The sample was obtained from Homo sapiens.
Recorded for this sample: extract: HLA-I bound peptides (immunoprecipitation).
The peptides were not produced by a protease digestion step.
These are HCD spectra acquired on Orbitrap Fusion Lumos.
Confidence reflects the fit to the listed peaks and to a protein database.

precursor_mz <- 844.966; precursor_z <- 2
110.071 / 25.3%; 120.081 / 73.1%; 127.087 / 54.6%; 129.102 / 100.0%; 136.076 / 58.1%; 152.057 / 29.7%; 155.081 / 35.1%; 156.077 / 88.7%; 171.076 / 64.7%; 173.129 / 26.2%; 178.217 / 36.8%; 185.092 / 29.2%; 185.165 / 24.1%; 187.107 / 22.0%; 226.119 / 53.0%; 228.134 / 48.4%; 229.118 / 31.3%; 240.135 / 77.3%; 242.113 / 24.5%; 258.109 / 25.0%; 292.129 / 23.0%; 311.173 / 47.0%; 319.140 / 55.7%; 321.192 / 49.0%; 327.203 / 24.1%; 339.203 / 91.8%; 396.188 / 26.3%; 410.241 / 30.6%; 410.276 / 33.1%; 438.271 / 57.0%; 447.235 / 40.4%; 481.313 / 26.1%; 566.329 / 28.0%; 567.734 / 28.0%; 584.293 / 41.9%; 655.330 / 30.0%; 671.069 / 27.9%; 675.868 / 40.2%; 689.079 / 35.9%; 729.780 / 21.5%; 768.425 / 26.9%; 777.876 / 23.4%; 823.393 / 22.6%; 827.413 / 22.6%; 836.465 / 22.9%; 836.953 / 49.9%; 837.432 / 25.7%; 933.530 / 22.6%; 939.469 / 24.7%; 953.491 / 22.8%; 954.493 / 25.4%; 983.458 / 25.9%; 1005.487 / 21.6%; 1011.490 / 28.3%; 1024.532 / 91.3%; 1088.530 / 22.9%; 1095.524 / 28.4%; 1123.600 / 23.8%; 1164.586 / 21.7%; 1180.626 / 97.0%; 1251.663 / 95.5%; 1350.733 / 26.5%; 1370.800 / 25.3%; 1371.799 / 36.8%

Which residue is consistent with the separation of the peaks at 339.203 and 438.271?
The residue matching the gap of 99.068 is valine (V), residue mass 99.068.

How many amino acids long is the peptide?
It has 16 residues.

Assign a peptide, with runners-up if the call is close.
[-17.0265]-QKVVAGVANALAHKYH
Chance of being right: 99%
Also possible: nothing close

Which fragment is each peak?
1180.626  y(11)
1251.663  y(12)
339.203  b(3)
1024.532  y(9)
156.077  y(1)
240.135  b(2)
136.076  Y immonium
438.271  b(4)
319.140  y(2)
321.192  b(3)-H2O
228.134  internal VAG
584.293  y(4)
447.235  y(3)
675.868  y(13)++
1371.799  b(14) isotope
410.276  a(4)
655.330  y(5)
566.329  b(6)
1350.733  y(13)
954.493  y(8) isotope
1370.800  b(14)
110.071  H immonium
327.203  internal VVAG
1123.600  y(10)
953.491  y(8)